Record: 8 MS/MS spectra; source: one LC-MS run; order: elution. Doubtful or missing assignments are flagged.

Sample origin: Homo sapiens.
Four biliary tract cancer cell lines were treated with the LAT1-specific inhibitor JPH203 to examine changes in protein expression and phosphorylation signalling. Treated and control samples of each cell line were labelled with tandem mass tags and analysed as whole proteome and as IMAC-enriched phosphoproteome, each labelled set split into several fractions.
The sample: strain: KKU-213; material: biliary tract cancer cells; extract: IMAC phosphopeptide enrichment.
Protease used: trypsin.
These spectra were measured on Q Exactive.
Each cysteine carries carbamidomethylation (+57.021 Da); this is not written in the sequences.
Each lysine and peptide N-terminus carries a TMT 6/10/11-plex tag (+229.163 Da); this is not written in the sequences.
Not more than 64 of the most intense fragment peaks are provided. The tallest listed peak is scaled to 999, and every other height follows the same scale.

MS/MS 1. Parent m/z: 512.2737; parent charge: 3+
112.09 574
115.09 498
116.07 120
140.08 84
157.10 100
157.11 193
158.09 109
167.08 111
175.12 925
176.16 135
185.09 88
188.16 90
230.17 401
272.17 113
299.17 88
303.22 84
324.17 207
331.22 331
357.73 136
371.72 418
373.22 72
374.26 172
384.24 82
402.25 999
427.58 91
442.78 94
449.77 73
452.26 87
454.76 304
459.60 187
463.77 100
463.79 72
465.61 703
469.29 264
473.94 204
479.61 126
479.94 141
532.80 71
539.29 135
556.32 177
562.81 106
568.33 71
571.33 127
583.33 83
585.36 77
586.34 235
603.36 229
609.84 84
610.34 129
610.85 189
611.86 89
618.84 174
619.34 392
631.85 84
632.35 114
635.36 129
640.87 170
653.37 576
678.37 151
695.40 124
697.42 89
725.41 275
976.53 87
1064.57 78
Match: TAPSRPSPT(+79.97)RR, medium, 65%; or TAPSRPS(+79.97)PTRR, very low, 30%
Positional isomers that this scan does not fully resolve.
From protein: Nuclear receptor coactivator 5 (NCOA5, Q9HCD5)
Observed mass: 1533.799 Da
Peak assignments (first sequence):
112.09 574 imm R-NH3
115.09 498 unassigned
116.07 120 unassigned
140.08 84 unassigned
157.10 100 unassigned
157.11 193 y1-H2O
158.09 109 y1-NH3
167.08 111 unassigned
175.12 925 y1
176.16 135 unassigned
185.09 88 unassigned
188.16 90 unassigned
230.17 401 intact tag
272.17 113 unassigned
299.17 88 unassigned
303.22 84 a1
324.17 207 unassigned
331.22 331 b1
357.73 136 unassigned
371.72 418 b5 2+
373.22 72 unassigned
374.26 172 a2
384.24 82 b2-H2O
402.25 999 b2
427.58 91 unassigned
442.78 94 unassigned
449.77 73 unassigned
452.26 87 unassigned
454.76 304 b7-H2O 2+
459.60 187 unassigned
463.77 100 b7 2+
463.79 72 unassigned
465.61 703 unassigned
469.29 264 unassigned
473.94 204 unassigned
479.61 126 precursor-H3PO4 3+
479.94 141 precursor-H3PO4 3+ 13C
532.80 71 unassigned
539.29 135 unassigned
556.32 177 unassigned
562.81 106 unassigned
568.33 71 b4-H2O
571.33 127 unassigned
583.33 83 unassigned
585.36 77 unassigned
586.34 235 b4
603.36 229 unassigned
609.84 84 unassigned
610.34 129 unassigned
610.85 189 unassigned
611.86 89 unassigned
618.84 174 unassigned
619.34 392 unassigned
631.85 84 unassigned
632.35 114 unassigned
635.36 129 unassigned
640.87 170 unassigned
653.37 576 unassigned
678.37 151 unassigned
695.40 124 y6-H3PO4
697.42 89 unassigned
725.41 275 b5-NH3
976.53 87 unassigned
1064.57 78 unassigned

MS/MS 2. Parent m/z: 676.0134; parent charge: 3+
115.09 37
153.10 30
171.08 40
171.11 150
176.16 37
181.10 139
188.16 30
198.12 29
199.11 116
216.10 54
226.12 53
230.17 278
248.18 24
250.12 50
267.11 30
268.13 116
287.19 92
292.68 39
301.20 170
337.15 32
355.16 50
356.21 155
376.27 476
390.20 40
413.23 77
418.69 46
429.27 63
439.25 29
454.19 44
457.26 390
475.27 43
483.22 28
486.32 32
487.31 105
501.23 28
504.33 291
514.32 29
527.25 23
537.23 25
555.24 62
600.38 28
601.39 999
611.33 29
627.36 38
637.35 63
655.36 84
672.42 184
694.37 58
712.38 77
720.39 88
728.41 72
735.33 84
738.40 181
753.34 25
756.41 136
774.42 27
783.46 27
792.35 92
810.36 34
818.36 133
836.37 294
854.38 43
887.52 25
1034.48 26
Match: GS(+79.97)TPTTPTSSQAPQK, high, 98%
Monoisotopic mass: 2025.0185 Da
Share of listed intensity explained: 74%
From protein: Nuclear pore complex protein Nup214 (NUP214, P35658)
Observed mass: 2025.018 Da
Peak assignments:
115.09 37 unassigned
153.10 30 unassigned
171.08 40 unassigned
171.11 150 internal TP-CO
176.16 37 unassigned
181.10 139 internal TP-H2O
188.16 30 unassigned
198.12 29 internal PQ-CO
199.11 116 internal TP
216.10 54 internal SQ
226.12 53 internal PQ
230.17 278 intact tag
248.18 24 unassigned
250.12 50 unassigned
267.11 30 unassigned
268.13 116 unassigned
287.19 92 b1
292.68 39 y3-NH3 2+
301.20 170 y3 2+
337.15 32 unassigned
355.16 50 unassigned
356.21 155 b2-H3PO4
376.27 476 y1
390.20 40 unassigned
413.23 77 unassigned
418.69 46 unassigned
429.27 63 unassigned
439.25 29 unassigned
454.19 44 b2
457.26 390 b3-H3PO4
475.27 43 unassigned
483.22 28 unassigned
486.32 32 y2-H2O
487.31 105 y2-NH3
501.23 28 internal PTSSQ
504.33 291 y2
514.32 29 unassigned
527.25 23 a3
537.23 25 b3-H2O
555.24 62 b3
600.38 28 unassigned
601.39 999 y3
611.33 29 unassigned
627.36 38 unassigned
637.35 63 y10 2+
655.36 84 b5-H3PO4
672.42 184 y4
694.37 58 unassigned
712.38 77 unassigned
720.39 88 unassigned
728.41 72 unassigned
735.33 84 b5-H2O
738.40 181 unassigned
753.34 25 b5
756.41 136 b6-H3PO4
774.42 27 unassigned
783.46 27 y5-NH3
792.35 92 unassigned
810.36 34 unassigned
818.36 133 unassigned
836.37 294 b6-H2O
854.38 43 b6
887.52 25 y6
1034.48 26 b8-H2O

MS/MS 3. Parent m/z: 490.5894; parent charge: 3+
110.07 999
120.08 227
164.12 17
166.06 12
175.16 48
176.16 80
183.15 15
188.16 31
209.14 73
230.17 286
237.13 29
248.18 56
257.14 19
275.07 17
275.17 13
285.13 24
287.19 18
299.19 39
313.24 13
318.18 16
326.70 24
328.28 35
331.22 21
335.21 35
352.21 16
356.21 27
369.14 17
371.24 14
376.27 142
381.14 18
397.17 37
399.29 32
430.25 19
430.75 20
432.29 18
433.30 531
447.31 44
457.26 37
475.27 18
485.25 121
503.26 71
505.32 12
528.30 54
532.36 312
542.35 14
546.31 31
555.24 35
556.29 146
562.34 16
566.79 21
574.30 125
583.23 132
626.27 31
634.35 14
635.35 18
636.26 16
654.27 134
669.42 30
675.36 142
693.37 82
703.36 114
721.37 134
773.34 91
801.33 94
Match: S(+79.97)GEAFHVGK, high, 99%
Monoisotopic mass: 1468.7481 Da
Share of listed intensity explained: 73%
From protein: Alpha-2-HS-glycoprotein (AHSG, P12763)
Observed mass: 1468.746 Da
Peak assignments:
110.07 999 imm H
120.08 227 imm F
164.12 17 unassigned
166.06 12 unassigned
175.16 48 unassigned
176.16 80 unassigned
183.15 15 unassigned
188.16 31 unassigned
209.14 73 internal HV-CO
230.17 286 intact tag
237.13 29 internal HV
248.18 56 unassigned
257.14 19 internal FH-CO
275.07 17 unassigned
275.17 13 unassigned
285.13 24 internal FH
287.19 18 unassigned
299.19 39 unassigned
313.24 13 unassigned
318.18 16 unassigned
326.70 24 y4-NH3 2+
328.28 35 unassigned
331.22 21 unassigned
335.21 35 y4 2+
352.21 16 unassigned
356.21 27 b2-H3PO4
369.14 17 unassigned
371.24 14 unassigned
376.27 142 y1
381.14 18 unassigned
397.17 37 b1
399.29 32 unassigned
430.25 19 unassigned
430.75 20 unassigned
432.29 18 unassigned
433.30 531 y2
447.31 44 unassigned
457.26 37 unassigned
475.27 18 unassigned
485.25 121 b3-H3PO4
503.26 71 unassigned
505.32 12 unassigned
528.30 54 y8-H2O 2+
532.36 312 y3
542.35 14 unassigned
546.31 31 unassigned
555.24 35 a3
556.29 146 b4-H3PO4
562.34 16 unassigned
566.79 21 unassigned
574.30 125 unassigned
583.23 132 b3
626.27 31 a4
634.35 14 unassigned
635.35 18 unassigned
636.26 16 b4-H2O
654.27 134 b4
669.42 30 y4
675.36 142 unassigned
693.37 82 unassigned
703.36 114 b5-H3PO4
721.37 134 unassigned
773.34 91 a5
801.33 94 b5

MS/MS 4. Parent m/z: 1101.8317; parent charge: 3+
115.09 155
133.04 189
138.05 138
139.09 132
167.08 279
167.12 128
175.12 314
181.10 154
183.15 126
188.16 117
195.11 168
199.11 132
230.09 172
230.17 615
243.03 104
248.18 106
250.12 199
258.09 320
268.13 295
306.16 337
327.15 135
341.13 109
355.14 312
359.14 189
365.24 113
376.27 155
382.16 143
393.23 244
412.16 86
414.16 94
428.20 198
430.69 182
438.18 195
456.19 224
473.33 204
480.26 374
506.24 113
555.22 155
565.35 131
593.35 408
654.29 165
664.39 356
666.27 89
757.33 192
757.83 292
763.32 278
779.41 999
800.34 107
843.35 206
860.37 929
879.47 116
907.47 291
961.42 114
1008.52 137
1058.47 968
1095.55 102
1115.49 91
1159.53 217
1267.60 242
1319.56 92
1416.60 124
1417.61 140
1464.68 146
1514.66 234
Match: YSLADQTSGDQS(+79.97)P(+15.99)LPPCTPTPPCAEMR isolated at M+2, fairly high, 85%; or YSLADQTSGDQS(+79.97)PLP(+15.99)PCTPTPPCAEMR isolated at M+2, very low, 10%
Positional isomers that this scan does not fully resolve.
Monoisotopic mass: 3300.4341 Da
Share of listed intensity explained: 78%
From protein: Tyrosine-protein phosphatase non-receptor type 11 (PTPN11, Q06124)
Observed mass: 3302.473 Da (M+2 peak)
Peak assignments (first sequence):
115.09 155 unassigned
133.04 189 imm C(cam)
138.05 138 unassigned
139.09 132 unassigned
167.08 279 unassigned
167.12 128 internal PP-CO
175.12 314 y1
181.10 154 internal TP-H2O
183.15 126 unassigned
188.16 117 unassigned
195.11 168 internal PP
199.11 132 internal TP
230.09 172 internal PC-CO
230.17 615 intact tag
243.03 104 unassigned
248.18 106 unassigned
250.12 199 unassigned
258.09 320 internal PC
268.13 295 unassigned
306.16 337 y2
327.15 135 unassigned
341.13 109 internal PCT-H2O
355.14 312 internal PPC
359.14 189 internal PCT
365.24 113 a1
376.27 155 unassigned
382.16 143 y6 2+
393.23 244 b1
412.16 86 unassigned
414.16 94 unassigned
428.20 198 unassigned
430.69 182 y7 2+
438.18 195 unassigned
456.19 224 internal PPCT
473.33 204 unassigned
480.26 374 b2
506.24 113 y4
555.22 155 internal PPCAE
565.35 131 a3
593.35 408 b3
654.29 165 internal PPCTPT
664.39 356 b4
666.27 89 y5
757.33 192 y13 2+
757.83 292 y13 2+ 13C
763.32 278 y6
779.41 999 b5
800.34 107 unassigned
843.35 206 y7-NH3
860.37 929 y7
879.47 116 a6
907.47 291 b6
961.42 114 y8
1008.52 137 b7
1058.47 968 y9
1095.55 102 b8
1115.49 91 unassigned
1159.53 217 y10
1267.60 242 b10
1319.56 92 y11
1416.60 124 y12
1417.61 140 y12 13C
1464.68 146 b12-H3PO4
1514.66 234 unassigned

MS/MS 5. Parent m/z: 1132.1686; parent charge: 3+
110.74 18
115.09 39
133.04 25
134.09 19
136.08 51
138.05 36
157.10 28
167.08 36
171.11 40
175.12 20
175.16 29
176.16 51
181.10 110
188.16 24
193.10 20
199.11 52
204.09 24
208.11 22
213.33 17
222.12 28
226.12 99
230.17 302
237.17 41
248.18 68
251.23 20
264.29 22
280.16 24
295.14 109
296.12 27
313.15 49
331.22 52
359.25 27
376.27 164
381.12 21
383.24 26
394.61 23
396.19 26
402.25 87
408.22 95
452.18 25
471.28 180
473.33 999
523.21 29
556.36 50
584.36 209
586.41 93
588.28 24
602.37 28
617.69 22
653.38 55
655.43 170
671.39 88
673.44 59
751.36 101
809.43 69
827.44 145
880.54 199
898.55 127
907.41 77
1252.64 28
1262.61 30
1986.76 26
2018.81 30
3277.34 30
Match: TAS(+79.97)ISS(+79.97)S(+79.97)PSEGTPTVGSYGCTPQSLPK, very low, 20%; or TASIS(+79.97)SS(+79.97)PSEGTPTVGSYGCT(+79.97)PQSLPK, very low, 20%; or TASIS(+79.97)SS(+79.97)PSEGT(+79.97)PTVGSYGCTPQSLPK, very low, 10%; or TASIS(+79.97)S(+79.97)SPSEGTPTVGSYGCT(+79.97)PQSLPK, very low, 5%
Positional isomers that this scan does not fully resolve.
Observed mass: 3393.484 Da
Peak assignments (first sequence):
110.74 18 unassigned
115.09 39 unassigned
133.04 25 imm C(cam)
134.09 19 unassigned
136.08 51 imm Y
138.05 36 unassigned
157.10 28 internal VG
167.08 36 unassigned
171.11 40 internal TP-CO
175.12 20 unassigned
175.16 29 unassigned
176.16 51 unassigned
181.10 110 internal TP-H2O
188.16 24 unassigned
193.10 20 unassigned
199.11 52 internal TP
204.09 24 unassigned
208.11 22 unassigned
213.33 17 unassigned
222.12 28 unassigned
226.12 99 internal PQ
230.17 302 intact tag
237.17 41 y2 2+
248.18 68 unassigned
251.23 20 unassigned
264.29 22 unassigned
280.16 24 unassigned
295.14 109 internal PQS-H2O
296.12 27 unassigned
313.15 49 internal PQS
331.22 52 b1
359.25 27 y1-NH3
376.27 164 y1
381.12 21 unassigned
383.24 26 unassigned
394.61 23 unassigned
396.19 26 unassigned
402.25 87 b2
408.22 95 unassigned
452.18 25 unassigned
471.28 180 b3-H3PO4
473.33 999 y2
523.21 29 unassigned
556.36 50 unassigned
584.36 209 b4-H3PO4
586.41 93 y3
588.28 24 unassigned
602.37 28 unassigned
617.69 22 unassigned
653.38 55 unassigned
655.43 170 y4-H2O
671.39 88 b5-H3PO4
673.44 59 y4
751.36 101 b5-H2O
809.43 69 unassigned
827.44 145 unassigned
880.54 199 y6-H2O
898.55 127 y6
907.41 77 unassigned
1252.64 28 unassigned
1262.61 30 unassigned
1986.76 26 unassigned
2018.81 30 unassigned
3277.34 30 unassigned

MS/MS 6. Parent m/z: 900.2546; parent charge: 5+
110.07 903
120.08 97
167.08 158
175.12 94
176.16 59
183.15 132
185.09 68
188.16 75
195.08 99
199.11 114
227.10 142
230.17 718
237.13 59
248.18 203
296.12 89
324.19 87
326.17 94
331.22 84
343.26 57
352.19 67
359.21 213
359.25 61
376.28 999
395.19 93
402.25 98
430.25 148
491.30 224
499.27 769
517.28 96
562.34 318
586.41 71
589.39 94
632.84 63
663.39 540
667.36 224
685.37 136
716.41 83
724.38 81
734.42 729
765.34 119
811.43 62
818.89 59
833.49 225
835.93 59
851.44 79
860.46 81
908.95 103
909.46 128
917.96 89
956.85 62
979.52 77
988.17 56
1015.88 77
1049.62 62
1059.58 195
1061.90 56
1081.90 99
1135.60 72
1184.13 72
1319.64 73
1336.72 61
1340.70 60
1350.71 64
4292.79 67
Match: EAS(+79.97)PAPLAQGEPGREDLPTRLPALGEAHVS(+79.97)PEVATADK isolated at M+2, medium, 80%; or EASPAPLAQGEPGREDLPT(+79.97)RLPALGEAHVS(+79.97)PEVATADK isolated at M+2, very low, 5%
Positional isomers that this scan does not fully resolve.
From protein: PHD and RING finger domain-containing protein 1 (PHRF1, Q9P1Y6)
Observed mass: 4496.237 Da (M+2 peak)
Peak assignments (first sequence):
110.07 903 imm H
120.08 97 unassigned
167.08 158 unassigned
175.12 94 unassigned
176.16 59 unassigned
183.15 132 unassigned
185.09 68 unassigned
188.16 75 unassigned
195.08 99 unassigned
199.11 114 internal PT
227.10 142 internal EP
230.17 718 intact tag
237.13 59 internal HV
248.18 203 unassigned
296.12 89 unassigned
324.19 87 unassigned
326.17 94 internal DLP
331.22 84 a1
343.26 57 unassigned
352.19 67 unassigned
359.21 213 b1
359.25 61 y1-NH3
376.28 999 y1
395.19 93 unassigned
402.25 98 a2
430.25 148 b2
491.30 224 y2
499.27 769 b3-H3PO4
517.28 96 unassigned
562.34 318 y3
586.41 71 unassigned
589.39 94 unassigned
632.84 63 unassigned
663.39 540 y4
667.36 224 b5-H3PO4
685.37 136 unassigned
716.41 83 y5-H2O
724.38 81 unassigned
734.42 729 y5
765.34 119 b5
811.43 62 unassigned
818.89 59 unassigned
833.49 225 y6
835.93 59 unassigned
851.44 79 b15-H3PO4 2+
860.46 81 unassigned
908.95 103 b16-H3PO4 2+
909.46 128 b16-H3PO4 2+ 13C
917.96 89 unassigned
956.85 62 unassigned
979.52 77 unassigned
988.17 56 b26 3+
1015.88 77 unassigned
1049.62 62 unassigned
1059.58 195 y8
1061.90 56 unassigned
1081.90 99 unassigned
1135.60 72 y19 2+
1184.13 72 unassigned
1319.64 73 unassigned
1336.72 61 unassigned
1340.70 60 unassigned
1350.71 64 unassigned
4292.79 67 unassigned

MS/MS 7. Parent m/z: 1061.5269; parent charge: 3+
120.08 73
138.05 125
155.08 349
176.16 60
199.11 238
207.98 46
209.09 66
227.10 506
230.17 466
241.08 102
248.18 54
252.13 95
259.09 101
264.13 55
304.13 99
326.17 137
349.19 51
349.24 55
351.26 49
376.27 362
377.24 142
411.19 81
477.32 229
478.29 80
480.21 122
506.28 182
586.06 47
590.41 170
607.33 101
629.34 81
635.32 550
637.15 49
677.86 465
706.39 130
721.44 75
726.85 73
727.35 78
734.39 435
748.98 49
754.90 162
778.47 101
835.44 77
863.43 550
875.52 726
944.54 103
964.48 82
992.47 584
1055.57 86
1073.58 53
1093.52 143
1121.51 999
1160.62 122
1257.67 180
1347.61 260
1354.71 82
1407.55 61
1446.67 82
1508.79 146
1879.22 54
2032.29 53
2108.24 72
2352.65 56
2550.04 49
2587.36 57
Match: FEEVEEEPEVIP(+15.99)GPPS(+79.97)ESPGMLTK isolated at M+1, high, 98%
Monoisotopic mass: 3180.5231 Da
Share of listed intensity explained: 84%
From protein: U4/U6 small nuclear ribonucleoprotein Prp3 (PRPF3, O43395)
Observed mass: 3181.559 Da (M+1 peak)
Peak assignments:
120.08 73 imm F
138.05 125 unassigned
155.08 349 internal GP
176.16 60 unassigned
199.11 238 internal EP-CO
207.98 46 unassigned
209.09 66 internal EP-H2O
227.10 506 internal EP
230.17 466 intact tag
241.08 102 internal EE-H2O
248.18 54 unassigned
252.13 95 internal GPP
259.09 101 internal EE
264.13 55 unassigned
304.13 99 unassigned
326.17 137 internal PEV
349.19 51 unassigned
349.24 55 a1
351.26 49 unassigned
376.27 362 y1
377.24 142 b1
411.19 81 unassigned
477.32 229 y2
478.29 80 a2
480.21 122 unassigned
506.28 182 b2
586.06 47 unassigned
590.41 170 y3
607.33 101 a3
629.34 81 y10-H3PO4 2+
635.32 550 b3
637.15 49 unassigned
677.86 465 y11-H3PO4 2+
706.39 130 unassigned
721.44 75 y4
726.85 73 y11 2+
727.35 78 y11 2+ 13C
734.39 435 b4
748.98 49 unassigned
754.90 162 unassigned
778.47 101 y5
835.44 77 a5
863.43 550 b5
875.52 726 y6
944.54 103 y7-H2O
964.48 82 a6
992.47 584 b6
1055.57 86 unassigned
1073.58 53 y8-H2O
1093.52 143 a7
1121.51 999 b7
1160.62 122 y9-H3PO4
1257.67 180 y10-H3PO4
1347.61 260 b9
1354.71 82 y11-H3PO4
1407.55 61 unassigned
1446.67 82 b10
1508.79 146 unassigned
1879.22 54 unassigned
2032.29 53 unassigned
2108.24 72 unassigned
2352.65 56 unassigned
2550.04 49 unassigned
2587.36 57 unassigned

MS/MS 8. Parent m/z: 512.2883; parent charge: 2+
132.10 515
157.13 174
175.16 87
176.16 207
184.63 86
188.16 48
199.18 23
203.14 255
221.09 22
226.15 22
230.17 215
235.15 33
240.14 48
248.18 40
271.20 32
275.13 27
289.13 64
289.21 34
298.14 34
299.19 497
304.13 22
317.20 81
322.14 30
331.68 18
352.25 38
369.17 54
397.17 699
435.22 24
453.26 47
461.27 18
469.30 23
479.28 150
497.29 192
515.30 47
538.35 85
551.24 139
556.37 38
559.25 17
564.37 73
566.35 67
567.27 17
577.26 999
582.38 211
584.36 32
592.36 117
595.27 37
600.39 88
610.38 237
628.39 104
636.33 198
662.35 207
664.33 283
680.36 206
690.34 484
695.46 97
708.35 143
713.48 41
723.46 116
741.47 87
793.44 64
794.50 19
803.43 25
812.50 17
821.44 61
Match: S(+79.97)PTLLAL, high, 99%
Monoisotopic mass: 1022.5616 Da
Share of listed intensity explained: 53%
Observed mass: 1022.562 Da
Peak assignments:
132.10 515 y1
157.13 174 unassigned
175.16 87 unassigned
176.16 207 unassigned
184.63 86 unassigned
188.16 48 unassigned
199.18 23 unassigned
203.14 255 y2
221.09 22 unassigned
226.15 22 unassigned
230.17 215 intact tag
235.15 33 unassigned
240.14 48 unassigned
248.18 40 unassigned
271.20 32 unassigned
275.13 27 unassigned
289.13 64 unassigned
289.21 34 unassigned
298.14 34 unassigned
299.19 497 unassigned
304.13 22 unassigned
317.20 81 unassigned
322.14 30 unassigned
331.68 18 unassigned
352.25 38 unassigned
369.17 54 a1
397.17 699 b1
435.22 24 unassigned
453.26 47 unassigned
461.27 18 unassigned
469.30 23 unassigned
479.28 150 unassigned
497.29 192 b3-H3PO4
515.30 47 unassigned
538.35 85 unassigned
551.24 139 unassigned
556.37 38 unassigned
559.25 17 unassigned
564.37 73 unassigned
566.35 67 unassigned
567.27 17 a3
577.26 999 b3-H2O
582.38 211 unassigned
584.36 32 unassigned
592.36 117 unassigned
595.27 37 b3
600.39 88 unassigned
610.38 237 b4-H3PO4
628.39 104 unassigned
636.33 198 unassigned
662.35 207 unassigned
664.33 283 unassigned
680.36 206 a4
690.34 484 b4-H2O
695.46 97 unassigned
708.35 143 b4
713.48 41 unassigned
723.46 116 b5-H3PO4
741.47 87 unassigned
793.44 64 a5
794.50 19 b6-H3PO4
803.43 25 b5-H2O
812.50 17 unassigned
821.44 61 b5